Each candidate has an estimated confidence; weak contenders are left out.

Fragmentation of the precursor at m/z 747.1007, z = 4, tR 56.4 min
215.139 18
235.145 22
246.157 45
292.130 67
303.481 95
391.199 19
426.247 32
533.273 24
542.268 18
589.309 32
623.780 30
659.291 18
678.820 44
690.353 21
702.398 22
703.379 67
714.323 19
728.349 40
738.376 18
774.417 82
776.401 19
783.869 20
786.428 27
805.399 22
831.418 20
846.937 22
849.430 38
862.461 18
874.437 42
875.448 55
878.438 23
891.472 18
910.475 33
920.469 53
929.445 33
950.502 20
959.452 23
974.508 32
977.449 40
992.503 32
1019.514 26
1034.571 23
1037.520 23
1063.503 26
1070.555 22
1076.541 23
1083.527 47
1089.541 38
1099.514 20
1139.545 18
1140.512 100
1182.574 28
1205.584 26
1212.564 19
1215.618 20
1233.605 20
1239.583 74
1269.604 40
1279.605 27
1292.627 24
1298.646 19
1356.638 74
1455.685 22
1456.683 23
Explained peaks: {"426.247": "y4", "589.309": "y5 +Y", "702.398": "y6 +L", "1083.527": "y9 +FAM[+31.9898]", "542.268": "y9^2", "1212.564": "y10 +E", "1269.604": "y11 +G", "1356.638": "y12 +S", "678.820": "y12^2", "1455.685": "y13 +V", "728.349": "y13^2", "977.449": "b8", "1140.512": "b9 +Y", "1239.583": "b10 +V", "783.869": "y14-17^2", "391.199": "int. VYQ", "1456.683": "y13+i"}
First choice: DSYPYHTLYVYQVSGEFAM[+31.9898]LYHAAK (40%)
Observed mass: 2984.374 Da

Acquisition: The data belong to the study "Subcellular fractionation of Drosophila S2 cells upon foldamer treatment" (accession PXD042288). The sample was taken from Drosophila melanogaster. The sample: material: cultured cells; medium: Schneider's Drosophila medium; time: 48 h. Digestion: trypsin. Spectra were recorded on Q Exactive HF using HCD fragmentation.